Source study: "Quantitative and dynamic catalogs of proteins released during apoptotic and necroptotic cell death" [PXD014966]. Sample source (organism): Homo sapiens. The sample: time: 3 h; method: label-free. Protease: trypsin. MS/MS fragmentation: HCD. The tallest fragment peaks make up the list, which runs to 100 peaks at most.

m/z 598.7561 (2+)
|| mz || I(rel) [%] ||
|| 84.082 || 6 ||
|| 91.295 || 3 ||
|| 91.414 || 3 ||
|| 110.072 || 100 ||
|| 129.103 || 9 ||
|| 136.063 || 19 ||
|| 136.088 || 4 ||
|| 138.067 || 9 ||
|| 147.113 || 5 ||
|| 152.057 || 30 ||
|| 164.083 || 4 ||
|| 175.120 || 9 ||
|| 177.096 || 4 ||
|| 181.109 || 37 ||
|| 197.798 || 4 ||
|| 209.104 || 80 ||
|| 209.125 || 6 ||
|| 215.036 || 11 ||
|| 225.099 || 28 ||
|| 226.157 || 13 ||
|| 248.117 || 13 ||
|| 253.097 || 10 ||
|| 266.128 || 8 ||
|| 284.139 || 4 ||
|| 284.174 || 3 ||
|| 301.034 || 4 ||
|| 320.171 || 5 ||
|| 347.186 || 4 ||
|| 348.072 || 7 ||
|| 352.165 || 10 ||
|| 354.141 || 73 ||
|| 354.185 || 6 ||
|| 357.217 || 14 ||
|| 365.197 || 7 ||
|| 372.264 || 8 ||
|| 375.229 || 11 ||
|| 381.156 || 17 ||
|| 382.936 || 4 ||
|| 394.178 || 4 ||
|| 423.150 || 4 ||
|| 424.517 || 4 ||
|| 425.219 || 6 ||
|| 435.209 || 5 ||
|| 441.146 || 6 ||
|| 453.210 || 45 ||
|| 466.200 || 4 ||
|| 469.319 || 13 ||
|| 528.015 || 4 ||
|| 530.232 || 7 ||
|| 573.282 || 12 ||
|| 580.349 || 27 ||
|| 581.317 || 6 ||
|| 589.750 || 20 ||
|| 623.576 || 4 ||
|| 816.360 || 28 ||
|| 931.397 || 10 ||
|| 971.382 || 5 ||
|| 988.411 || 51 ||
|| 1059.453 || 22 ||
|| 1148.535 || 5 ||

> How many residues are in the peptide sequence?
Peptide length = 11 residues.

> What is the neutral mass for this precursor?
1195.498 Da. Working: subtract the proton mass 1.00728 from the m/z, then multiply by 2.

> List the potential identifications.
HAGN[+0.9840]NESHSSR
How sure: 99%
Next best: -

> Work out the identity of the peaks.
- 110.072: H immonium
- 209.104: b2
- 354.141: int(ESH)
- 988.411: y9
- 181.109: a2
- 816.360: y7
- 225.099: int(SH)
- 1059.453: y10
- 589.750: parent-H2O^2
- 381.156: b4
- 248.117: b3-H2O
- 573.282: y5
- 931.397: y8
- 175.120: y1
- 266.128: b3
- 530.232: y10^2
- 971.382: y9-NH3
- 466.200: y8^2

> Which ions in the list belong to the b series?
b2, b3 and b4.

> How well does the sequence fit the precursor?
The theoretical m/z is 598.7556, which gives an error of +0.9 ppm.

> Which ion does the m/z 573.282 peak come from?
It is y5 at m/z 573.282: the last 5 residues (SHSSR), charge 1+.